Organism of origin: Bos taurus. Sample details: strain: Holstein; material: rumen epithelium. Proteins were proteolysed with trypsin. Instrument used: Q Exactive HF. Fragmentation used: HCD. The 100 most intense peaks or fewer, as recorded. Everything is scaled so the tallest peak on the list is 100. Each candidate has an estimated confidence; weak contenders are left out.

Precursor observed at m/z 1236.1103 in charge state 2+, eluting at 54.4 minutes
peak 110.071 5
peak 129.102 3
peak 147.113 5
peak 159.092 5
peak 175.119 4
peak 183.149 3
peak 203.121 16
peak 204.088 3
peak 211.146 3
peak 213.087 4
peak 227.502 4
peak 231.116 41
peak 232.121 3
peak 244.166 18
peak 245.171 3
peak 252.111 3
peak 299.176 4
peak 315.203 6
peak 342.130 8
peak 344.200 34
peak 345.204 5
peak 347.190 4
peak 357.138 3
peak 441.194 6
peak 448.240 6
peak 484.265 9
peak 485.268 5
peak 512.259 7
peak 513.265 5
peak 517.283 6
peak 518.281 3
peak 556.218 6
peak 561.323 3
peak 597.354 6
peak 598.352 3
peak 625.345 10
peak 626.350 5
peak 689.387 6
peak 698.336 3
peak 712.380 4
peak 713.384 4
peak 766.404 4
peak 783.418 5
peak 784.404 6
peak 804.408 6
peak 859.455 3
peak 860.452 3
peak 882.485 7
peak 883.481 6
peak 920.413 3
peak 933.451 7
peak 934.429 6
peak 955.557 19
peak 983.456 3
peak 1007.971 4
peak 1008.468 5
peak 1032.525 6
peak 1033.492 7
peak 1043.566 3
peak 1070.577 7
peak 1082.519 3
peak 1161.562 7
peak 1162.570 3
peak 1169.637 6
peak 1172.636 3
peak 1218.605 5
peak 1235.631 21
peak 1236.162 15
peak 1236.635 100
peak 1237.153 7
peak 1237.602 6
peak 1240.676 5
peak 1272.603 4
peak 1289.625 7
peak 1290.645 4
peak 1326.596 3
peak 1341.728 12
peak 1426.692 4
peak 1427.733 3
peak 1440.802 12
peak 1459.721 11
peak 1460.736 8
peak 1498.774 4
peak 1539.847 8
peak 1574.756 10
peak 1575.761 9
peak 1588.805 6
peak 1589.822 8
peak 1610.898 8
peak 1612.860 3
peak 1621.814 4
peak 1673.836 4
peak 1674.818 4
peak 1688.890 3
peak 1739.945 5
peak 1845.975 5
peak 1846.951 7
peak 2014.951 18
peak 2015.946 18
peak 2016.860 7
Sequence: MVLLPDEVDGLQEVEDQLTAEK
Match confidence: confident, 99%
Elemental formula: C106H175N25O40S; Theoretical neutral mass: 2470.2149 Da; Specificity: one end was not made by the enzyme
Marked peaks: 147.11 (y1) | 347.19 (y3) | 448.24 (y4) | 561.32 (y5) | 689.39 (y6) | 804.41 (y7) | 933.45 (y8) | 1032.53 (y9) | 1161.56 (y10) | 1289.63 (y11) | 1459.72 (y13) | 1574.76 (y14) | 1673.84 (y15) | 2014.95 (y18) | 1007.97 (y18 2+) | 231.12 (b2) | 344.20 (b3) | 129.10 (y1-H2O) | 1272.60 (y11-NH3) | 203.12 (a2) | 342.13 (PDE internal) | 232.12 (b2 M+1) | 345.20 (b3 M+1) | 1008.47 (y18 2+ M+1) | 1162.57 (y10 M+1) | 1460.74 (y13 M+1) | 1575.76 (y14 M+1) | 2015.95 (y18 M+1)